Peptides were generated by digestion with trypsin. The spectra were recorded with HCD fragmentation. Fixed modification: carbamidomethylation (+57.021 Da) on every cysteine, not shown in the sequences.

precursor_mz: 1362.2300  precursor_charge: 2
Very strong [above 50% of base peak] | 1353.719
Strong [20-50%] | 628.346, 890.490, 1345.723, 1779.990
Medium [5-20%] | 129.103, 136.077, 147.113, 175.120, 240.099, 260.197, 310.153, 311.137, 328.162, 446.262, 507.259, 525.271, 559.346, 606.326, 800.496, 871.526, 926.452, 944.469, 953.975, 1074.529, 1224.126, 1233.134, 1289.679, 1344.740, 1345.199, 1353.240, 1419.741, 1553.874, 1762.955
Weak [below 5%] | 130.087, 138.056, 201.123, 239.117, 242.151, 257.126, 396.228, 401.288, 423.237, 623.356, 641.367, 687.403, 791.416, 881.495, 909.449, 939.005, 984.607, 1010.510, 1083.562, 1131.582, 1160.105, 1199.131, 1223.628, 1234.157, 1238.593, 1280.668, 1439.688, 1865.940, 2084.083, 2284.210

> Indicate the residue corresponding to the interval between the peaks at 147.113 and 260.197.
Here the gap is 113.084, a match for leucine or isoleucine (L/I) with its residue mass of 113.084.

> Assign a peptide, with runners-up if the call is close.
QQALTVSTDPEHRFELALQLGELK (prob. 99%)

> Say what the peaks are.
147.113 → y1
260.197 → y2
446.262 → y4
559.346 → y5
687.403 → y6
800.496 → y7
871.526 → y8
984.607 → y9
1553.874 → y13
1779.990 → y15
890.490 → y15^2+
1234.157 → y22^2+
257.126 → b2
328.162 → b3
641.367 → b6
944.469 → b9
129.103 → y1-H2O
130.087 → y1-NH3
1762.955 → y15-NH3
881.495 → y15-H2O^2+
939.005 → y16-H2O^2+
1289.679 → y23-NH3^2+
239.117 → b2-H2O
240.099 → b2-NH3
310.153 → b3-H2O
311.137 → b3-NH3
423.237 → b4-H2O
525.271 → b5-NH3
623.356 → b6-H2O
926.452 → b9-H2O
953.975 → b17-NH3^2+
1010.510 → b18-NH3^2+
1074.529 → b19-NH3^2+
1223.628 → b22-H2O^2+
1224.126 → b22-NH3^2+
1280.668 → b23-NH3^2+
1353.240 → p-H2O^2+
1353.719 → p-NH3^2+
201.123 → internal-TV
242.151 → internal-LQ

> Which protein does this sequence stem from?
Coatomer subunit beta' (COPB2, P35606), residues 632 to 655.